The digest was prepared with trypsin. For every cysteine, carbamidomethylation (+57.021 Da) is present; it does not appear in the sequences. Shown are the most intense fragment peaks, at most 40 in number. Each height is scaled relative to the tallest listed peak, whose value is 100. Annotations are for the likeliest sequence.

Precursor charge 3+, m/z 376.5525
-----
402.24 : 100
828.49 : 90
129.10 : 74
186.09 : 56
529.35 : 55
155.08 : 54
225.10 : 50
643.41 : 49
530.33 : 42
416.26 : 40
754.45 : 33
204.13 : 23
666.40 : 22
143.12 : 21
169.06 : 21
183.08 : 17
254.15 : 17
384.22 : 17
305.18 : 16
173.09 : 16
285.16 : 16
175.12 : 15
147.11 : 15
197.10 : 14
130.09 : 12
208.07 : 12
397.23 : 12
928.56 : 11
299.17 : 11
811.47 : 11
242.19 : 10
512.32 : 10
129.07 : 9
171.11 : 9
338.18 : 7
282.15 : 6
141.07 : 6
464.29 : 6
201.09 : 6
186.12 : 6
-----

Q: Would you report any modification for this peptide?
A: Modifications to report: none.

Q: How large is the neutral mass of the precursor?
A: Subtract 1.00728 from the m/z and multiply the result by 3: 1126.636 Da.

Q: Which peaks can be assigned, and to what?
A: 129.10 [y1-H2O]; 130.09 [y1-NH3]; 143.12 [internal AV-CO]; 147.11 [y1]; 171.11 [internal AV]; 173.09 [a2]; 183.08 [b2-H2O]; 186.09 [internal GQ]; 186.12 [y2-H2O]; 201.09 [b2]; 204.13 [y2]; 242.19 [internal LK]; 282.15 [b3-H2O]; 285.16 [internal VGQ]; 299.17 [internal GQL]; 305.18 [y3]; 384.22 [y4-H2O]; 402.24 [y4]; 464.29 [y9++]; 512.32 [y5-H2O]; 530.33 [y5]; 643.41 [y6]; 754.45 [y7-NH3]; 811.47 [y8-NH3]; 828.49 [y8]

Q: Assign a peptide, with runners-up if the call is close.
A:
* EAVGQLKPTGK [99%]

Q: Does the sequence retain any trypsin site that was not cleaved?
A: No missed cleavages.